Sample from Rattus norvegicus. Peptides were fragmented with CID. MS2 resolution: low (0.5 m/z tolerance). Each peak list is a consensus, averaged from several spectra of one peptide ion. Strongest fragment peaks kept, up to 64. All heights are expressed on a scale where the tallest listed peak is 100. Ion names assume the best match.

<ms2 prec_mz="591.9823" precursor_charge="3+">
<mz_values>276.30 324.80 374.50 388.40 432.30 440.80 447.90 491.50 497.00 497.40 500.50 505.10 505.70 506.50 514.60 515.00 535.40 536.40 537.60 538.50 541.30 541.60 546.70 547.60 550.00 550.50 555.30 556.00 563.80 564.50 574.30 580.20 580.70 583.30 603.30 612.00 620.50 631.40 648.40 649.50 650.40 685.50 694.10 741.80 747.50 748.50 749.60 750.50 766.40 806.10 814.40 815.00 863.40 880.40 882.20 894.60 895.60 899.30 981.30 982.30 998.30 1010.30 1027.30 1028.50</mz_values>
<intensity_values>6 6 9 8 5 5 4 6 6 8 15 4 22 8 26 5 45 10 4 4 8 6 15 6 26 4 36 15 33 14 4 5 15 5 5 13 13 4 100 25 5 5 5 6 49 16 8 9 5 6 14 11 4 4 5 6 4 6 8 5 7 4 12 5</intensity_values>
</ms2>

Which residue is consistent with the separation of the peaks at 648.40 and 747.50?
Between the peaks lies a gap of 99.10, matching valine (V), for which the residue mass is 99.07.

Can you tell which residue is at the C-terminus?
Lysine, symbol K.

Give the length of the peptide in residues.
14 residues.

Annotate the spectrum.
276.30 b2, 374.50 y6^2, 388.40 y3, 440.80 b7^2, 447.90 y7^2, 505.70 b8-17^2 or b8-18^2, 514.60 b8^2, 535.40 y4, 536.40 y4+i, 563.80 b9^2, 620.50 b10^2, 631.40 y5-17, 648.40 y5, 649.50 y5+i, 694.10 b11^2, 747.50 y6, 748.50 y6+i, 766.40 b6, 814.40 b13^2 or y13^2, 880.40 b7, 894.60 y7, 895.60 y7+i, 1027.30 b8, 1028.50 b8+i

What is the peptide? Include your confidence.
FKNFNDNFVLFLQK
How sure: 99%

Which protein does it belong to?
Cytochrome P450 1A2 (Cyp1a2, P04799), residues 252 to 265.

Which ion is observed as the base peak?
At m/z 648.40 the ion is y5, which denotes the last 5 residues (LFLQK), charge 1+.

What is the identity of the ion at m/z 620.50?
The peak at m/z 620.50 comes from b10^2, that is, the first 10 residues (FKNFNDNFVL), charge 2+.

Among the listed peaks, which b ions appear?
b2, b6, b7, b8, b9, b10 and b11.